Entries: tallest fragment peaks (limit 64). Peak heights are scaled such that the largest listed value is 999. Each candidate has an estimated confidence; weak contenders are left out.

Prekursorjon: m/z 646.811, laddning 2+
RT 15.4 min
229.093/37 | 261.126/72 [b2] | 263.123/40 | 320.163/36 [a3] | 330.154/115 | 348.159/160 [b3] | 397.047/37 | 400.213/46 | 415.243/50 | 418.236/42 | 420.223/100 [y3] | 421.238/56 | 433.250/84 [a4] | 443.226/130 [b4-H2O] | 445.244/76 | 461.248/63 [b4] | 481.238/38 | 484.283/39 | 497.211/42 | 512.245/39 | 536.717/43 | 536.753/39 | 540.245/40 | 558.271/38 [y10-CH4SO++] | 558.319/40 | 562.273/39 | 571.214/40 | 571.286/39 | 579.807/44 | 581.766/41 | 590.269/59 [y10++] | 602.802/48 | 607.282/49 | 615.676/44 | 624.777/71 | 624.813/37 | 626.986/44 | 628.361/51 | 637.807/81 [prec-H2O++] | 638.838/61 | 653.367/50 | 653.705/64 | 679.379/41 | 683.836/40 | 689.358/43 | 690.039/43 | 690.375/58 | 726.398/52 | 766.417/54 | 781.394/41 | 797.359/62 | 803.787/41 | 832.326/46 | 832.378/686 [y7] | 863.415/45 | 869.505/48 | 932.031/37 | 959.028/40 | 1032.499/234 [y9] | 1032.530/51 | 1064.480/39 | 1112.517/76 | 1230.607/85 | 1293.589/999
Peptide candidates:
#1 IM(ox)SLPEADSWK (0.99)
Theoretical neutral mass: 1291.6118 Da
Species: Akkermansia muciniphila
Precursor neutral mass: 1291.607 Da

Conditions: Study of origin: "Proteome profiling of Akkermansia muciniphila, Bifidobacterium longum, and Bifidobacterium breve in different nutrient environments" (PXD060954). The sample comes from Akkermansia muciniphila ATCC BAA-835. Proteolysis: trypsin. Acquired on timsTOF Pro.